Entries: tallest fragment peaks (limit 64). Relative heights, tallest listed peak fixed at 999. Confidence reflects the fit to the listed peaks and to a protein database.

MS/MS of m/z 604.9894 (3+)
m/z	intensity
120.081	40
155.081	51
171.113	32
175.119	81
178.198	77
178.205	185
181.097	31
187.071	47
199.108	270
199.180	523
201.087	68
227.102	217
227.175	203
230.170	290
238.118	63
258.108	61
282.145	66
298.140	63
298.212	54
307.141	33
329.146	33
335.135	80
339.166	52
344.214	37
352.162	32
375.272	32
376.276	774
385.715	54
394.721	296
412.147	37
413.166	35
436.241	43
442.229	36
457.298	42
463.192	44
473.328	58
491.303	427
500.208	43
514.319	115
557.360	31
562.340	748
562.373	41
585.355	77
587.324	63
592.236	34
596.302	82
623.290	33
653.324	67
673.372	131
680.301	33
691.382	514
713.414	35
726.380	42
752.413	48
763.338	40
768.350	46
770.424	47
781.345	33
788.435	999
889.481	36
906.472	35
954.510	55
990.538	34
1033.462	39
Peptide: IIAEGANGPTTPEADK[TMT6plex] 0.99
Modified residues: a TMT 6/10/11-plex tag on K16
Monoisotopic mass: 1811.9468 Da
Mass error: -0.2 ppm
Matched intensity: 76%
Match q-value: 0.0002
Protein: Glutamate dehydrogenase 1, mitochondrial (Glud1, P26443)
Species: Mus musculus
Observed mass: 1811.946 Da
Ion assignments: internal GP = 155.081 | internal PT-CO = 171.113 | internal PT-H2O = 181.097 | internal EG = 187.071 | internal PT = 199.108 | a2 = 199.180 | internal AE = 201.087 | internal PE = 227.102 | b2 = 227.175 | tag ion = 230.170 | internal AEG = 258.108 | internal PEA = 298.140 | b3 = 298.212 | internal AEGA = 329.146 | y1 = 376.276 | y5-H2O(2+) = 385.715 | y5(2+) = 394.721 | internal PEAD = 413.166 | y6-H2O(2+) = 436.241 | y2 = 491.303 | y3 = 562.340 | y4-H2O = 673.372 | y4 = 691.382 | b8 = 726.380 | y5-H2O = 770.424 | y5 = 788.435 | y6 = 889.481 | b10-H2O = 906.472 | y7 = 990.538

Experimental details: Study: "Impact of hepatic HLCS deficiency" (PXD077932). Organism(s): Mus musculus. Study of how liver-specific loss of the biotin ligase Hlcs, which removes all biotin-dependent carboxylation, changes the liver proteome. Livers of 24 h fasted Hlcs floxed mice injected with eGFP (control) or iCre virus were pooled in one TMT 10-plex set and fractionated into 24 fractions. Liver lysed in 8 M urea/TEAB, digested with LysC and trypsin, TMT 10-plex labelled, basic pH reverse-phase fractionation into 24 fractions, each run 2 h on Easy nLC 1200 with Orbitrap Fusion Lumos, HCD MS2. Recorded for this sample: run type: fraction series; material: liver; genotype: Hlcs floxed; time: 24 h fasted; tmt mix: eGFP-injected control and iCre-injected Hlcs liver knockout; fraction: 11. The peptides result from digestion with trypsin. Which instrument and fragmentation? Orbitrap Fusion Lumos and HCD.